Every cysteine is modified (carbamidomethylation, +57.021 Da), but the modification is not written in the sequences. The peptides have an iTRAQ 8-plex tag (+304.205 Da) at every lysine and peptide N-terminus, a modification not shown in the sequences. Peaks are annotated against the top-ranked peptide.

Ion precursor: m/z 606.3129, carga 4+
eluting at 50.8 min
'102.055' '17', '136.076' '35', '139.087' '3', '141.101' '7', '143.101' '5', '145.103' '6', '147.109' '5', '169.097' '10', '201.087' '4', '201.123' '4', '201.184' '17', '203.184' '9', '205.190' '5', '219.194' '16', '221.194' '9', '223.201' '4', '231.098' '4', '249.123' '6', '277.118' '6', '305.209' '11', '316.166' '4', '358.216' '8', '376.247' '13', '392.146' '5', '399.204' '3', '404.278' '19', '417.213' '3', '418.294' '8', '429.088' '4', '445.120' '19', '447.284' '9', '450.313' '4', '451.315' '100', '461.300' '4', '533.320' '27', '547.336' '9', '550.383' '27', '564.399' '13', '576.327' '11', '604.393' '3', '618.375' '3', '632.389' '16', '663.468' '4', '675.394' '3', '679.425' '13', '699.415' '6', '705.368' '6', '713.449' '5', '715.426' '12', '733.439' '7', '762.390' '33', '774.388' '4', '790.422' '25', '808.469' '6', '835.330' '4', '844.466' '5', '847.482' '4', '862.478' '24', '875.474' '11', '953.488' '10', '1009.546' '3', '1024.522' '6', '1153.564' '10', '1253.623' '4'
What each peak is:
451.32 y1
550.38 y2
713.45 y3
774.39 y10(2+)
376.25 b1
447.28 b2
576.33 b3
705.37 b4
762.39 b5
875.47 b6
847.48 a6
316.17 PAF internal
417.21 PAFT internal
102.06 imm. E
136.08 imm. Y
305.21 tag ion
Top hit: AAEEGIPAFTCEEYVK 99%
Molecular formula: C94[13C]14H168N24[15N]2O34S; Error: -5.0 ppm; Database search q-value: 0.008; Protein match: DIS3 homolog, exosome endoribonuclease and 3'-5' exoribonuclease (Dis3, F7EPZ4); Protein positions: 252-267; Neutral mass: 2421.222 Da; Order taken from the database: P7-E13

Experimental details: Source organism: Rattus rattus. Conditions of this sample: material: INS-1E insulinoma cells; strain: INS-1E. Proteins were cut into peptides with trypsin. The spectra come from LTQ Orbitrap Velos, and fragmentation was by HCD.